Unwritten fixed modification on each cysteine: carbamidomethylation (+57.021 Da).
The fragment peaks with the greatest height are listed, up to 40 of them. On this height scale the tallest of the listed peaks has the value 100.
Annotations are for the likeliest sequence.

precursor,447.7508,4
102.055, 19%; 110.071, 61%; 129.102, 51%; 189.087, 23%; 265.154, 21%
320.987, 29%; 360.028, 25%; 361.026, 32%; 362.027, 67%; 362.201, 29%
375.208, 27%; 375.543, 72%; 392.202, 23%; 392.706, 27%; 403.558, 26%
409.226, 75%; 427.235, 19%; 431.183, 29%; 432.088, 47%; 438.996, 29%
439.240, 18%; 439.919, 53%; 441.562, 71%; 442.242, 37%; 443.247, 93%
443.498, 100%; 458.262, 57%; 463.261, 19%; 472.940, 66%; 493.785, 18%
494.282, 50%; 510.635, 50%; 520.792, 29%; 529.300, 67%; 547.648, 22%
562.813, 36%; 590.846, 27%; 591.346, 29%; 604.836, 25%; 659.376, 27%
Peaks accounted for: 458.262 is y7++, 590.846 is y9++ +HK, 659.376 is y10++ +H, 439.919 is y10+++, 472.940 is y11+++ +V, 510.635 is y12+++ +I, 102.055 is a1, 443.247 is precursor-H2O++++, 443.498 is precursor-NH3++++, 110.071 is imm. H, 591.346 is y9++ iso1
Proposed peptides:
  EEIVHHKKEIERLQ (90%)
Modified residues: none | Theoretical neutral mass: 1786.9690 Da | Bonds covered: 5 of 13 | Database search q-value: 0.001 | Taxon: Homo sapiens | Order taken from the database: H6-K7, K8-Q14

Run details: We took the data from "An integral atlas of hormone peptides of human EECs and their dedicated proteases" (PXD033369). The sample is from Homo sapiens. Experimental condition: genotype: CPE knockout. No protease step here; the peptides were measured undigested. The data come from Orbitrap Exploris 480.